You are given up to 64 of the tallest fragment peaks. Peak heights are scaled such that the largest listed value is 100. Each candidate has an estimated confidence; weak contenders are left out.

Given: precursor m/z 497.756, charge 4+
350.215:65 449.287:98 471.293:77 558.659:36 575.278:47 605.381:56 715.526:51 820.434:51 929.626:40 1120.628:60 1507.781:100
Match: HIVVVGSM[Oxidation]GGTNPDHPLNK
Confidence in the match: good, 90%
Chemical formula: C85H138N26O27S
Calculated monoisotopic mass: 1986.9945 Da
Bonds covered: 6 of 18
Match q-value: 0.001
Precursor neutral mass: 1986.995 Da
Residues the ladder does not order: H1-V3, V5-G6, S7-M8, G9-N12, P13-H15, P16-K19
Annotation:
350.215 b3
449.287 b4
471.293 y4
575.278 y11(2+)
605.381 b6
820.434 y7

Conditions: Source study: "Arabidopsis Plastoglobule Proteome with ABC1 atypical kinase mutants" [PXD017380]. This sample is of Arabidopsis thaliana origin. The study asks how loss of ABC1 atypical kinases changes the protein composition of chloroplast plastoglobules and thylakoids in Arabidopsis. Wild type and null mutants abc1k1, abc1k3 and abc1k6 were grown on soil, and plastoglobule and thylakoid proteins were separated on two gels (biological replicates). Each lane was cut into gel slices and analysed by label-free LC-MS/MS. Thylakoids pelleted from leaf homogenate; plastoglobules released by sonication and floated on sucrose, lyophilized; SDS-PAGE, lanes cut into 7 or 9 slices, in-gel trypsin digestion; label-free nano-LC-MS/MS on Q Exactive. Protein digestion was performed with trypsin. Acquisition was done on Q Exactive.